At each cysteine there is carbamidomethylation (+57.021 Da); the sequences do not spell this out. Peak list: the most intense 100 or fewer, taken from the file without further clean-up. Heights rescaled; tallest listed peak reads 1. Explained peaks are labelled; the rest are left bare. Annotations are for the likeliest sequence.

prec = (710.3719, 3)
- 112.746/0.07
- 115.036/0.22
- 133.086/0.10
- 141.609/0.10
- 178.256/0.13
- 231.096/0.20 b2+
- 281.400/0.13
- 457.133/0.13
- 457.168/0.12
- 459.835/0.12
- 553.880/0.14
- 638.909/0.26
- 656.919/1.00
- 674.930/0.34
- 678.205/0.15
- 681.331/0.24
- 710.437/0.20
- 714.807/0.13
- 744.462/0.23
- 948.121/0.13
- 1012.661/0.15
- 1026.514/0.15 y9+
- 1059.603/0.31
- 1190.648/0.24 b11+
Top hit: TEITSSKRISSSFLAQSMR [60%]; none of these [40%]
Precursor neutral mass: 2128.094 Da

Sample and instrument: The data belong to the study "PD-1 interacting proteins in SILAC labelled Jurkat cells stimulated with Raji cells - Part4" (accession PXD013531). Taxonomy: Homo sapiens. Jurkat-PD-1-OST cells mixed with SILAC heavy (Lys8/Arg10) Raji cells plus SEE, lysed in n-dodecyl-β-maltoside, Strep-Tactin affinity purification, trypsin digestion; Orbitrap Fusion Lumos HCD data-dependent acquisition. Experimental condition: strain: Jurkat T cells with heavy-labelled Raji B cells; material: PD-1-OST affinity-purified complexes from cell lysate; extract: Strep-Tactin affinity purification. Peptides were generated by digestion with trypsin. Instrument = Orbitrap Fusion Lumos. These are deconvoluted peaks, so an ion of higher charge, the precursor included, can appear at its 1+ m/z.